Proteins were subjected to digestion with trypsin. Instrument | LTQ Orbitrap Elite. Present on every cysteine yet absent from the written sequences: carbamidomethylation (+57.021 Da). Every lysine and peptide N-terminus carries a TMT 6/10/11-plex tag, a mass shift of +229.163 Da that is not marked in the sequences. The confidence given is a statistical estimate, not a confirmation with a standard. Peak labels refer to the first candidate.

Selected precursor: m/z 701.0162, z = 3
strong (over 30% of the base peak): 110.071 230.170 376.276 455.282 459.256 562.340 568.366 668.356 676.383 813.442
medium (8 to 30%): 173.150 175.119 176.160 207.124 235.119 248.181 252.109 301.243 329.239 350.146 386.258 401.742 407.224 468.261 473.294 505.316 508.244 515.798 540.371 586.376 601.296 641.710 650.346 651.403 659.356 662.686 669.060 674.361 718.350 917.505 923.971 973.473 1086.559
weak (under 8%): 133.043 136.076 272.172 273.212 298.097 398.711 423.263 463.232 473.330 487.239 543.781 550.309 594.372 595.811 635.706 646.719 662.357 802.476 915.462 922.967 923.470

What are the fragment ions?
* 376.28 = y1 +K
* 505.32 = y2 +E
* 562.34 = y3 +G
* 676.38 = y4 +N
* 813.44 = y5 +H
* 407.22 = y5++
* 973.47 = y6 +C
* 487.24 = y6++
* 1086.56 = y7 +L
* 543.78 = y7++
* 601.30 = y8++ +D
* 718.35 = y10++ +PH
* 329.24 = b1 +V
* 386.26 = b2 +G
* 508.24 = b7++
* 659.36 = y4-NH3
* 398.71 = y5-NH3++
* 455.28 = b3-H3PO4
* 568.37 = b4-H3PO4
* 802.48 = b6-H3PO4
* 401.74 = b6-H3PO4++
* 917.51 = b7-H3PO4
* 459.26 = b7-H3PO4++
* 515.80 = b8-H3PO4++
* 595.81 = b9-H3PO4++
* 301.24 = a1
* 668.36 = precursor-H3PO4+++
* 207.12 = internal-PH-CO
* 235.12 = internal-PH
* 252.11 = internal-HN
* 298.10 = internal-CH
* 350.15 = internal-PHD
* 463.23 = internal-IPHD
* 110.07 = imm(H)
* 133.04 = imm(C(cam))
* 230.17 = intact tag

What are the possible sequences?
{"VGS(ph)IPHDLCHNGEK": 0.99}

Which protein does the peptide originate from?
Stromal interaction molecule 2 (Stim2, A0A8I6A6S4), residues 788 to 801.